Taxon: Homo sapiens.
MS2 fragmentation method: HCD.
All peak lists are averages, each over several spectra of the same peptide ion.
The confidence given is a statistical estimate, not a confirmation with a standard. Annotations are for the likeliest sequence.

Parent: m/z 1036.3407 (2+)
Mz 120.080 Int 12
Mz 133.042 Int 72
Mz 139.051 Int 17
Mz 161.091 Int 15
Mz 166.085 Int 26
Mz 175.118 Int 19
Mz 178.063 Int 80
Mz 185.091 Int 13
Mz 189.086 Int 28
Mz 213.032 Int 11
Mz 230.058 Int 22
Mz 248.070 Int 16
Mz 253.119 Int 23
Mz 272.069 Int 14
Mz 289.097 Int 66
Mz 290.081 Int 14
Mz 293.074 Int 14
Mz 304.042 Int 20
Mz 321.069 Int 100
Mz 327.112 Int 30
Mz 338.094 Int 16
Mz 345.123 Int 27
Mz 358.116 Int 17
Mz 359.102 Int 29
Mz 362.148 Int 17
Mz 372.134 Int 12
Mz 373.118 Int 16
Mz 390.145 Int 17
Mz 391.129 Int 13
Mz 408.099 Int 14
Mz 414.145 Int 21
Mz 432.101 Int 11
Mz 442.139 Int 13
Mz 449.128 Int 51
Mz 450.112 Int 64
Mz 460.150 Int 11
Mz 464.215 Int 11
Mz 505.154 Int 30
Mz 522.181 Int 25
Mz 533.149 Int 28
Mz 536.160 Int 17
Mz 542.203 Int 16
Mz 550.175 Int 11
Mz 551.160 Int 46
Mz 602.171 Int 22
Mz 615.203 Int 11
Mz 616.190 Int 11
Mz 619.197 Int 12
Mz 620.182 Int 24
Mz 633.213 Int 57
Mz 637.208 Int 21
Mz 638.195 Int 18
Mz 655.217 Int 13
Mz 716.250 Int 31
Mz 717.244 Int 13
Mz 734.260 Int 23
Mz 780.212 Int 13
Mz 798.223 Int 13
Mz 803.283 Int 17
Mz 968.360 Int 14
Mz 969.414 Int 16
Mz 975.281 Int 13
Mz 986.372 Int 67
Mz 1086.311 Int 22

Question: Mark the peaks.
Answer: 166.085 (y1 +F) | 253.119 (y2 +S) | 986.372 (y8) | 321.069 (b2 +C[Carbamidomethyl]C[Carbamidomethyl]) | 450.112 (b3 +E) | 551.160 (b4 +T) | 638.195 (b5 +S) | 798.223 (b6 +C[Carbamidomethyl]) | 1086.311 (b8 +C[Carbamidomethyl]Q) | 464.215 (y4-H2O) | 968.360 (y8-H2O) | 432.101 (b3-H2O) | 533.149 (b4-H2O) | 620.182 (b5-H2O) | 780.212 (b6-H2O) | 133.042 (a1) | 293.074 (a2) | 327.112 (internal PSC[Carbamidomethyl]-H2O) | 345.123 (internal PSC[Carbamidomethyl]) | 372.134 (internal C[Carbamidomethyl]QT-H2O) | 373.118 (internal C[Carbamidomethyl]ET-H2O) | 390.145 (internal C[Carbamidomethyl]QT) | 391.129 (internal C[Carbamidomethyl]ET) | 408.099 (internal SC[Carbamidomethyl]C[Carbamidomethyl]) | 449.128 (internal C[Carbamidomethyl]C[Carbamidomethyl]Q) | 505.154 (internal PSC[Carbamidomethyl]C[Carbamidomethyl]) | 536.160 (internal SC[Carbamidomethyl]C[Carbamidomethyl]Q) | 550.175 (internal C[Carbamidomethyl]C[Carbamidomethyl]QT) | 633.213 (internal PSC[Carbamidomethyl]C[Carbamidomethyl]Q) | 734.260 (internal PSC[Carbamidomethyl]C[Carbamidomethyl]QT) | 120.080 (immonium F)

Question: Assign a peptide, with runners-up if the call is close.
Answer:
#1 C[Carbamidomethyl]C[Carbamidomethyl]ETSC[Carbamidomethyl]C[Carbamidomethyl]QPSC[Carbamidomethyl]C[Carbamidomethyl]QTSF (prob. 99%)

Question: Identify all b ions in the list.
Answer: b2, b3, b4, b5, b6 and b8.

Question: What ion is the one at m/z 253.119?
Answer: m/z 253.119 is identified as y2, representing the last 2 residues (SF), charge 1+.